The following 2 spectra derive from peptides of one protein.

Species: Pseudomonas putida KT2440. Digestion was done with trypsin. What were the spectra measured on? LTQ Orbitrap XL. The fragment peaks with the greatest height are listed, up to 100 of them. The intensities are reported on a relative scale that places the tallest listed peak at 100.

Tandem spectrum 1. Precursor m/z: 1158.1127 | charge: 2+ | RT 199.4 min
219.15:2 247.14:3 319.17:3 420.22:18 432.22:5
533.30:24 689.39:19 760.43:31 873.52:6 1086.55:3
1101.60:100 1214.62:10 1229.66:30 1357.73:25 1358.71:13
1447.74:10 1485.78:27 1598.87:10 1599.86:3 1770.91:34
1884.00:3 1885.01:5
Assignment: FVGQLGDLQQQPMIAGVITGSR (secure, 99%)
Fragment matches: 219.15 a2+; 247.14 b2+; 319.17 y3+; 420.22 y4+; 432.22 b4+; 533.30 y5+; 689.39 y7+; 760.43 y8+; 873.52 y9+; 1086.55 b10+; 1101.60 y11+; 1214.62 b11+; 1229.66 y12+; 1357.73 y13+; 1485.78 y14+; 1598.87 y15+; 1770.91 y17+; 1884.00 y18+; 1885.01 y18+ 13C

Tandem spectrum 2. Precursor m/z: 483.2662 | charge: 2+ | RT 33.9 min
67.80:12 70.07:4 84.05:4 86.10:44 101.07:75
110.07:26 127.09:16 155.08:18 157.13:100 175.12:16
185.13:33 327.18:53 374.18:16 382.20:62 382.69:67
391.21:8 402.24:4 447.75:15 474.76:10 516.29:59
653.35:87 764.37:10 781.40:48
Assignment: ALQHNLNR (secure, 99%)
Fragment matches: 84.05 imm Q-NH3; 86.10 imm L/I; 101.07 imm Q; 110.07 imm H; 157.13 a2+; 175.12 y1+; 185.13 b2+; 327.18 y5++; 382.69 y6-NH3++; 391.21 y6++; 402.24 y3+; 447.75 y7++; 474.76 p-NH3++; 516.29 y4+; 653.35 y5+; 764.37 y6-NH3+; 781.40 y6+

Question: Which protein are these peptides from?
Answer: Phenylalanine--tRNA ligase beta subunit (pheT, Q88K22).

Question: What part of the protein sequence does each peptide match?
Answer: ALQHNLNR (556-563), FVGQLGDLQQQPMIAGVITGSR (577-598).

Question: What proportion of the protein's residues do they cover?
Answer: The peptides cover 30 of the 793 residues, i.e. 4%.